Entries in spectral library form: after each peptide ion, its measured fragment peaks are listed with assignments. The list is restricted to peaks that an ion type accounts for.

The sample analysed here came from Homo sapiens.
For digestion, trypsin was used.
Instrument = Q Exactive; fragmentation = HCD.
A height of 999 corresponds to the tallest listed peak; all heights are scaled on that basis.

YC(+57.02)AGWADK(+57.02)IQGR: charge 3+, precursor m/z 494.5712
129.0660[45] = internal AG
133.0431[86] = imm. C(cam)
136.0758[999] = imm. Y
158.0927[49] = y1-NH3
159.0916[287] = imm. W
175.1191[279] = y1
204.0804[93] = internal C(+57.02)A-CO
216.1135[43] = internal GW-CO
232.0756[52] = internal C(+57.02)A
232.1404[108] = y2
244.1081[71] = internal GW
289.0971[95] = internal C(+57.02)AG
315.1436[72] = internal AGW
324.1007[74] = b2
329.7033[44] = y5^2
360.1993[157] = y3
422.7355[88] = y7^2
473.2854[163] = y4
515.7750[67] = y8^2
544.2874[93] = y9^2
579.8062[84] = y10^2
658.4025[109] = y5
773.4268[160] = y6
844.4654[258] = y7
1087.5637[70] = y9
Match probability: 0.90

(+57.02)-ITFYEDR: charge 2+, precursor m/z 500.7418
136.0759[64] = imm. Y
143.1179[999] = a1
158.0924[32] = y1-NH3
175.1189[237] = y1
221.1283[31] = internal TF-CO
244.1656[95] = a2
249.1238[18] = internal TF
254.1498[76] = b2-H2O
272.1605[49] = b2
273.1187[32] = y2-NH3
283.1440[36] = internal FY-CO
290.1456[139] = y2
293.1123[20] = internal YE
311.1387[24] = internal FY
401.2204[17] = b3-H2O
402.1655[14] = y3-NH3
408.1418[15] = internal YED
419.1872[40] = y3
565.2269[28] = y4-NH3
582.2516[188] = y4
712.2963[20] = y5-NH3
729.3200[507] = y5
812.3530[26] = y6-H2O
830.3676[465] = y6
Match probability: 0.85

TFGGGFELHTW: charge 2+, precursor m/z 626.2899
159.0916[657] = imm. W
205.0972[999] = y1
288.1344[118] = b3-H2O
306.1445[315] = b3
343.1619[42] = y5^2
345.1509[101] = b4-H2O
402.1753[113] = b5-H2O
617.2787[56] = p-H2O^2
685.3243[84] = y5
832.3845[109] = y6
889.4053[54] = y7
928.4235[52] = b9-H2O
946.4291[83] = b9
1029.4670[123] = b10-H2O
1047.4796[82] = b10
Match probability: 0.98